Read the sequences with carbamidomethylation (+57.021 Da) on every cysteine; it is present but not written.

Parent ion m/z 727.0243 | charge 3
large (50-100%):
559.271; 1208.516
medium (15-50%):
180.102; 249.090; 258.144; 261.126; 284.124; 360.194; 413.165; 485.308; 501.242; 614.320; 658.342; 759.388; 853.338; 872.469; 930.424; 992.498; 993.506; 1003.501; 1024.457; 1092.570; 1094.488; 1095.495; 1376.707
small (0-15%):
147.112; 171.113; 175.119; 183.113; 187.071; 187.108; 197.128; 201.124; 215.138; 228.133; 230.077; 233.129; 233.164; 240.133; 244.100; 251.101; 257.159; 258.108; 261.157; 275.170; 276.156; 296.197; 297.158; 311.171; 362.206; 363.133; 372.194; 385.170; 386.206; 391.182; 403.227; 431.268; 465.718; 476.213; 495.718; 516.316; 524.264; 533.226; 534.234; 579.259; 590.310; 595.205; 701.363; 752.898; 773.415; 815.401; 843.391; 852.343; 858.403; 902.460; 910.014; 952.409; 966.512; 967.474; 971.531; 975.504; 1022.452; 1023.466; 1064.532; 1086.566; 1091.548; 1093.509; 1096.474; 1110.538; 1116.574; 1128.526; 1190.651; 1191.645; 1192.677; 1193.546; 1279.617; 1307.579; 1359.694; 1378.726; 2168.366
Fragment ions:
mz,ion
147.112,y1
258.144,y2-18
276.156,y2
284.124,internal-PAD
372.194,b3
391.182,y3
413.165,internal-PADE
465.718,b8(2+)
501.242,b4
559.271,y5
614.320,b5
658.342,y6
701.363,b6
759.388,y7
815.401,b7
872.469,y8
930.424,b8
971.531,y9
1086.566,y10
1208.516,b10
1307.579,b11
Putative peptide: RNTELSNDYDVLTVPADEK
P(correct): 0.99
Theoretical neutral mass: 2178.0441 Da
Precursor error: +3.2 ppm
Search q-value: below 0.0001
Protein: Protein tyrosine phosphatase (B9G79_12740, A0A1Z3NAB7)
Taxon: Bdellovibrio bacteriovorus
Residues the ladder does not order: R1-T3, P15-A16
Probable second peptide in the scan: M(+15.99)TNLSLKPYLTEEQIQQK (3+, m/z 727.38): b2 249.090, y2 275.170, b3 363.133, y3 403.227, y4 516.316, y6 773.415, y7 902.460, y8 1003.501, y11 1376.707

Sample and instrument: Recorded for this sample: organism: Bdellovibrio bacteriovorus; material: cells; extract: whole cell extract; method: Q Exactive, HCD, 120 min gradient. The proteins had been digested by trypsin. The fragments were produced by HCD.